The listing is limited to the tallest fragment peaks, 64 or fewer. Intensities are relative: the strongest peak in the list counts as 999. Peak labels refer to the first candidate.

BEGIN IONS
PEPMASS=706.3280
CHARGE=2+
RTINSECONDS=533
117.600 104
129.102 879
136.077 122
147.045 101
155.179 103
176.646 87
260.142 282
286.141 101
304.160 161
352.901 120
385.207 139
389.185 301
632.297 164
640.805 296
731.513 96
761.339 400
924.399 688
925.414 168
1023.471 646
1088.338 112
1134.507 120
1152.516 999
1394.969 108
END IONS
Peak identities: y2 = 304.160; y5 = 632.297; y6 = 761.339; y7 = 924.399; y8 = 1023.471; y9 = 1152.516; y10^2 = 640.805; b2 = 260.142; b3 = 389.185; y9-H2O = 1134.507; Imm-Y = 136.077
Peptide: MKEVYEQAEER
Conf.: 0.99
Modified residues: none
Monoisotopic mass: 1410.6449 Da
Precursor error: -2.5 ppm
Bonds covered: 7 of 10
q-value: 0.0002
Protein's organism: Eubacterium maltosivorans
Stretches of unproven order: Q7-E9, E10-R11

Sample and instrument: Sample species: Eubacterium maltosivorans. Sample conditions: material: cells; medium: basal medium with 2.5 g/L peptone and 2.5 g/L yeast extract; time: late exponential phase. The proteins had been digested by trypsin. The measurements used Orbitrap Exploris 480 as the mass spectrometer and HCD for fragmentation.